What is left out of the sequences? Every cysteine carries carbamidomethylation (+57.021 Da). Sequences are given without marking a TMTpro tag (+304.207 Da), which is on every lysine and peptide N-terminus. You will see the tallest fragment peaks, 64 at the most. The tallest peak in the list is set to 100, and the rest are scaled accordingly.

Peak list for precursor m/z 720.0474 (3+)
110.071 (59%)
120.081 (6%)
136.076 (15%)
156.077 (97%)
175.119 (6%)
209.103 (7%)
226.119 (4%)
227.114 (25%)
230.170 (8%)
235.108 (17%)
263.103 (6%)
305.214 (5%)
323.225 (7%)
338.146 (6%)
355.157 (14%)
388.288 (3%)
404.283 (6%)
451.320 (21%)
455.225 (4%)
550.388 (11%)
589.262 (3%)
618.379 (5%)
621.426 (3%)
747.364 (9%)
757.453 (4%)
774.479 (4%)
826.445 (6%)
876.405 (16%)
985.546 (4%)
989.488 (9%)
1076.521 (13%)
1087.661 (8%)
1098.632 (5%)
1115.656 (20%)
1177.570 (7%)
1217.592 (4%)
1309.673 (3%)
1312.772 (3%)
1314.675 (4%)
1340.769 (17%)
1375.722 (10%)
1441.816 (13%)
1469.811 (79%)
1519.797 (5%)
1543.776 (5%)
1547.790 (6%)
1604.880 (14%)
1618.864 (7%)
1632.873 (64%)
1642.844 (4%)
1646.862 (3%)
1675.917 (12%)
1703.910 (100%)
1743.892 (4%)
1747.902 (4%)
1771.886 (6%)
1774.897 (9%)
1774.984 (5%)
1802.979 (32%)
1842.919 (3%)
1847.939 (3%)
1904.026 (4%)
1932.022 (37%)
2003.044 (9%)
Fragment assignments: 156.08 y1 +H, 227.11 y2 +A, 455.23 y4 +VE, 404.28 b1 +V, 618.38 b3 +VD, 774.48 b4 +R, 1115.66 b7 +PML, 1340.77 b9 +PQ, 1469.81 b10 +E, 1632.87 b11 +Y, 1703.91 b12 +A, 1802.98 b13 +V, 1932.02 b14 +E, 2003.04 b15 +A, 209.10 y2-H2O, 338.15 y3-H2O, 757.45 b4-NH3, 985.55 b6-NH3, 1098.63 b7-NH3, 1087.66 a7, 1312.77 a9, 1441.82 a10, 1604.88 a11, 1675.92 a12, 1774.98 a13, 1904.03 a14, 226.12 int(PQ), 235.11 int(YA), 589.26 int(PQEYA), 110.07 imm H, 136.08 imm Y, 305.21 intact tag
Proposed peptide: VVDRPMLPQEYAVEAH
Confidence in the match: 0.99
Modified residues: only the fixed ones
Monoisotopic mass: 2157.1213 Da
Precursor error: -0.4 ppm
Share of listed intensity explained: 75%
Bond coverage: 11 of 15
Neutral mass: 2157.120 Da
Specificity: one end was not made by the enzyme
Order not fixed by the main ion series: V2-D3, P5-L7, P8-Q9

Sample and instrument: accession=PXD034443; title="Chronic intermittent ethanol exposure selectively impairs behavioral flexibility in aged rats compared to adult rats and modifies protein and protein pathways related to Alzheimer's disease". The sample is from Rattus norvegicus. Proteins were digested with trypsin. MS instrument: Q Exactive HF.